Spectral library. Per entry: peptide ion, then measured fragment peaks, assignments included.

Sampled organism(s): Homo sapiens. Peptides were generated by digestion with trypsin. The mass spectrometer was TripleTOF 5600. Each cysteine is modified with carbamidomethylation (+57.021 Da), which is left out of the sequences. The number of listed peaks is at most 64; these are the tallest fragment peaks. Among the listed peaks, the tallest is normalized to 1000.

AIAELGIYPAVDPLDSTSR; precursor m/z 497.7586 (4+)
```
> 86.098 (262) immonium L/I
> 120.081 (89)
> 136.076 (263) immonium Y
> 157.132 (155) a2+
> 169.097 (135) internal-PA
> 185.126 (125) b2+
> 201.086 (90) internal-AE
> 242.150 (82)
> 262.150 (120) y2+
> 268.164 (180) internal-PAV
> 314.163 (98)
> 326.168 (196) internal-DPL
> 337.184 (143)
> 353.185 (92)
> 363.189 (107)
> 371.189 (125) internal-AELG
> 383.190 (598) internal-PAVD
> 385.201 (152) b4+
> 388.201 (82) y7++
> 395.218 (141)
> 441.783 (117)
> 441.798 (82)
> 442.230 (253)
> 450.218 (270)
> 450.234 (461) y4+
> 450.248 (306)
> 453.266 (89)
> 466.253 (107)
> 470.299 (80)
> 480.239 (190)
> 484.266 (108)
> 500.266 (98)
> 510.276 (118)
> 527.330 (107)
> 529.229 (89)
> 537.298 (112) b6-H2O+
> 546.258 (282)
> 548.234 (80) y5-NH3+
> 555.308 (452) b6+
> 555.333 (117)
> 565.238 (545)
> 565.256 (1000) y5+
> 579.284 (201) y11++
> 579.311 (136)
> 579.799 (164)
> 647.333 (124)
> 661.328 (109) y6-NH3+
> 668.395 (270) b7+
> 678.343 (209) y6+
> 687.360 (80)
> 695.361 (89)
> 757.380 (207) y7-H2O+
> 775.346 (162)
> 775.398 (979) y7+
> 776.416 (100)
> 814.409 (103)
> 831.457 (178) b8+
> 872.420 (89) y8-H2O+
> 890.414 (326) y8+
> 890.443 (108)
> 989.489 (207) y9+
> 1060.491 (90)
> 1060.536 (116) y10+
> 1157.587 (80) y11+
```
Reliability: 99%

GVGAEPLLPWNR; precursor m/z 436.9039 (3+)
```
> 86.098 (202) immonium L/I
> 120.084 (72)
> 129.101 (181) a2+
> 157.099 (59) b2+
> 175.123 (77)
> 183.143 (80)
> 183.152 (174)
> 211.145 (204)
> 227.101 (78)
> 256.140 (64)
> 268.172 (43)
> 272.135 (101) y2-NH3+
> 284.134 (88)
> 286.649 (124) y4++
> 289.165 (89) y2+
> 324.226 (64) internal-PLL
> 347.170 (100)
> 358.205 (50)
> 380.232 (392)
> 402.245 (303)
> 411.225 (50) internal-AEPL
> 414.202 (43) b5+
> 415.213 (43)
> 432.237 (80)
> 448.259 (72) y7++
> 452.218 (65)
> 458.220 (43) y3-NH3+
> 460.238 (57)
> 475.218 (50)
> 475.242 (188) y3+
> 482.270 (43)
> 496.302 (52)
> 505.287 (50)
> 511.241 (50) b6+
> 511.273 (43)
> 524.302 (64)
> 532.268 (59)
> 549.284 (65)
> 549.303 (326)
> 549.320 (325)
> 549.335 (231)
> 555.270 (72) y4-NH3+
> 557.305 (66)
> 565.304 (43)
> 572.273 (375)
> 572.300 (1000) y4+
> 581.334 (50)
> 596.344 (79) a7+
> 606.324 (71) b7-H2O+
> 616.300 (43)
> 624.311 (102)
> 624.341 (153) b7+
> 624.362 (65)
> 662.374 (312)
> 662.400 (333)
> 662.427 (80)
> 685.366 (137) y5+
> 737.405 (64) b8+
> 759.448 (195)
> 759.470 (94)
> 895.475 (43)
> 895.513 (58) y7+
> 895.537 (81)
```
Reliability: 99%